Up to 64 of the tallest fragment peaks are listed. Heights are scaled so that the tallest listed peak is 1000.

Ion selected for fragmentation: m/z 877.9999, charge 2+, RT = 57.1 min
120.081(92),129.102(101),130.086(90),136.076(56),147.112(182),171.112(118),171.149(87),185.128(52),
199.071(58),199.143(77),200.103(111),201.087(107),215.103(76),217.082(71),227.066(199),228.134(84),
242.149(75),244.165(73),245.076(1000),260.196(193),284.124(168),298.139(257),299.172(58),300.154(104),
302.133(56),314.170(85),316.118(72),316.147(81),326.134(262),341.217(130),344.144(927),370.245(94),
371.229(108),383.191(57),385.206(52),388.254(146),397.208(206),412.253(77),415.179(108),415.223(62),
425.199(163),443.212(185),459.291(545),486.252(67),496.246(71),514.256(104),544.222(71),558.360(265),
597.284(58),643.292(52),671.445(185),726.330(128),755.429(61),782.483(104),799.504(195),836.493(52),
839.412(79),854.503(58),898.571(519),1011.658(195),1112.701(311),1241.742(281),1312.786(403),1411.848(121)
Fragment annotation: y(1)-H2O (129.10), y(1)-NH3 (130.09), y(1) (147.11), VA internal (171.11), VV-CO internal (171.15), IA internal (185.13), VV internal (199.14), AQ internal (200.10), AE internal (201.09), DV internal (215.10), a(2) (217.08), b(2)-H2O (227.07), VQ internal (228.13), QL internal (242.15), b(2) (245.08), y(2) (260.20), AET-H2O internal (284.12), VAQ internal (299.17), AET internal (302.13), IAE internal (314.17), a(3) (316.15), b(3)-H2O (326.13), VQL internal (341.22), b(3) (344.14), y(3)-H2O (370.25), y(3)-NH3 (371.23), y(3) (388.25), QLVA internal (412.25), y(4) (459.29), y(5) (558.36), y(6) (671.45), y(7)-NH3 (782.48), y(7) (799.50), b(8)-H2O (839.41), y(8) (898.57), y(13) (1411.85)
Top hit: EDVIAETVVQLVAQLK (moderate, 75%)

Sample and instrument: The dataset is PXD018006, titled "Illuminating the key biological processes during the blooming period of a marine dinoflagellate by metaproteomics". The sample was obtained from Prorocentrum donghaiense. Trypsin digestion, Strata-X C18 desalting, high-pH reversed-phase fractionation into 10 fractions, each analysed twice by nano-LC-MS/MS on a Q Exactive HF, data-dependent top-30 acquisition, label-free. The sample: material: cells (field phytoplankton); setting: coastal sea, dinoflagellate bloom area; extract: tryptic peptides, high-pH reversed-phase fraction. Enzyme: trypsin. Fragmentation by HCD; spectra measured on Q Exactive HF.